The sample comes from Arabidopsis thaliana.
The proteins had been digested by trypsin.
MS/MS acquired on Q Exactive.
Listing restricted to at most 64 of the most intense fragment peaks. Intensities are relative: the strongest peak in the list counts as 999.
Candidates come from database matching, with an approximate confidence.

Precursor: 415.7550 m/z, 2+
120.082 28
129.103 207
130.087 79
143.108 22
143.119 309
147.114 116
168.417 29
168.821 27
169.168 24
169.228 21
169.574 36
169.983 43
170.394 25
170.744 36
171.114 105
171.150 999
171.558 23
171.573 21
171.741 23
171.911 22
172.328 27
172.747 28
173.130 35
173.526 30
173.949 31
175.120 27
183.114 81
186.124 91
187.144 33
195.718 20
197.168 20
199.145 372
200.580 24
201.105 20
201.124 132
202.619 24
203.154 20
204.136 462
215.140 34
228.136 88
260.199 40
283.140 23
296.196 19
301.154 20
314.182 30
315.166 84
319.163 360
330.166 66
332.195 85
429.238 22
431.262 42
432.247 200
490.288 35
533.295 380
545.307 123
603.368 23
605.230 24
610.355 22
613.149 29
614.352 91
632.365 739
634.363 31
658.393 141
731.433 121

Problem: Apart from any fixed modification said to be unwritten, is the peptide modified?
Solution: The answer is no.

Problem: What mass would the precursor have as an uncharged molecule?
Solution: The value is 829.495 Da, the product of (m/z − 1.00728) and 2.

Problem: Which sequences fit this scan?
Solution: VVVTLDGK [confident, 99%]

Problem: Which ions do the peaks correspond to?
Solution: 147.114 -> y1; 204.136 -> y2; 319.163 -> y3; 432.247 -> y4; 533.295 -> y5; 632.365 -> y6; 731.433 -> y7; 199.145 -> b2; 129.103 -> y1-H2O; 130.087 -> y1-NH3; 186.124 -> y2-H2O; 301.154 -> y3-H2O; 614.352 -> y6-H2O; 171.150 -> a2; 173.130 -> internal VT-CO; 183.114 -> internal VT-H2O; 187.144 -> internal TL-CO; 201.124 -> internal VT; 215.140 -> internal TL; 330.166 -> internal TLD; 429.238 -> internal VTLD

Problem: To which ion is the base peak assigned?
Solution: m/z 171.150 is labelled a2, which refers to the first 2 residues (VV), charge 1+, minus CO.